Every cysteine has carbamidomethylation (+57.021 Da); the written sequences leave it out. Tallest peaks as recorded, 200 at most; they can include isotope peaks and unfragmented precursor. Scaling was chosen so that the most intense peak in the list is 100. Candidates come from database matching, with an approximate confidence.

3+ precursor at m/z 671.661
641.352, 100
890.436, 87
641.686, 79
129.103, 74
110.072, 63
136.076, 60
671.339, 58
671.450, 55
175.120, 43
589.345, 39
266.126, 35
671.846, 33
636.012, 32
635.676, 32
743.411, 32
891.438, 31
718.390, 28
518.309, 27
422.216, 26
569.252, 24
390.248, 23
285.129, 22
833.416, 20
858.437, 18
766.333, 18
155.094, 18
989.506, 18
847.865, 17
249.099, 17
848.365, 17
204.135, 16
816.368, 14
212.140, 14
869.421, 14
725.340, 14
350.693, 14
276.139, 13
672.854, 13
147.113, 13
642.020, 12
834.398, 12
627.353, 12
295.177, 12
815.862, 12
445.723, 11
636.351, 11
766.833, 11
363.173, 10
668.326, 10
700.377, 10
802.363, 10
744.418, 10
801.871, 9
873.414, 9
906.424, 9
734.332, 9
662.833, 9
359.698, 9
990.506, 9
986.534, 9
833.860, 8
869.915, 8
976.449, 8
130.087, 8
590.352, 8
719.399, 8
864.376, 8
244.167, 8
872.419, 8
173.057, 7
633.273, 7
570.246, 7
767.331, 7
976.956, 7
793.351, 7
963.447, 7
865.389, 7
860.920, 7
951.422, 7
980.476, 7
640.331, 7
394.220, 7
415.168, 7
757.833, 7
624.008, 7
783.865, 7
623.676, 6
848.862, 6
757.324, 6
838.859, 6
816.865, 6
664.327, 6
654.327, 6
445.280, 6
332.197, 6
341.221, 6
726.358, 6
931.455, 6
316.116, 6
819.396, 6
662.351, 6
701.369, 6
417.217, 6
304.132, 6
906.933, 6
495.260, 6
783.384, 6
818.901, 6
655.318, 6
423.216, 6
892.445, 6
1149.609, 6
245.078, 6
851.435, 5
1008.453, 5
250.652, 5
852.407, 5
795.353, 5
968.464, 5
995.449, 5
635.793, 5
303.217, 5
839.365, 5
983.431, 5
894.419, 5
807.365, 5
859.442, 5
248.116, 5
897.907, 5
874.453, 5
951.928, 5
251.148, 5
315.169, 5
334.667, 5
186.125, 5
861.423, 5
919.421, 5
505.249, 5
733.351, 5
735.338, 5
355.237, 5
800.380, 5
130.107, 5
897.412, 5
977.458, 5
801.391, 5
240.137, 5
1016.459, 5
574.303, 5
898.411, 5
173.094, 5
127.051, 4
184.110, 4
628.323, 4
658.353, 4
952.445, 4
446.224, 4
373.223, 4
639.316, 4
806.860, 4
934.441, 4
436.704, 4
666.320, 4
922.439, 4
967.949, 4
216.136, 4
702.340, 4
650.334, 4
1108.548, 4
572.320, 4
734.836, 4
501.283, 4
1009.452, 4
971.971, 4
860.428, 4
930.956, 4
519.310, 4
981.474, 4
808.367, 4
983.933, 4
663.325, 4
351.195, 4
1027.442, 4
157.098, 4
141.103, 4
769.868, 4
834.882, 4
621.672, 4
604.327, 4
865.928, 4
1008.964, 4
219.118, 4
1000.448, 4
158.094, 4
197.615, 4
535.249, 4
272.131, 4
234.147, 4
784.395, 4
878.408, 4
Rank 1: M[Oxidation]KTATDEAYKDPSNLQGK
How sure: very strong
Elemental formula: C84H137N23O32S; Calculated mass: 2011.9521 Da; Cleavages seen: 12 of 17; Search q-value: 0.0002; Precursor neutral mass: 2011.961 Da; Order not shown by the fragments: M1-K2, T5-E7, P12-N14
Fragment annotation: y1-H2O+ (129.103) | immonium Y (136.076) | y7+ (743.411) | y8+ (858.437) | y2+ (204.135) | b2-CH4SO+ (212.140) | y16++ (869.421) | b2+ (276.139) | y1+ (147.113) | y7+ 13C (744.418) | y9+ (986.534) | y16++ 13C (869.915) | y1-NH3+ (130.087) | b8+ (864.376) | b7+ (793.351) | b9-CH4SO+ (963.447) | y16-NH3++ (860.920) | y4+ (445.280) | y3+ (332.197) | y15++ 13C (819.396) | y14++ (783.384) | y15++ (818.901) | y10+ (1149.609) | b11++ (635.793) | y8+ 13C (859.442) | y3-NH3+ (315.169) | y2-H2O+ (186.125) | y16-NH3++ 13C (861.423) | b8-CH4SO+ (800.380) | y1-H2O+ 13C (130.107) | prec-CH4SO+++ (650.334) | y16-H2O++ (860.428) | b9+ (1027.442)

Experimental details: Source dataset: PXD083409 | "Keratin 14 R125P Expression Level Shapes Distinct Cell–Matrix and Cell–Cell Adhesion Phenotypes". The origin of the sample is Homo sapiens. Recorded for this sample: material: integrin adhesion complexes from keratinocytes; time: 72 h culture; extract: DTBP-crosslinked integrin adhesion complex isolation, in-gel trypsin digestion. Digest: trypsin. MS/MS acquired on Q Exactive HF.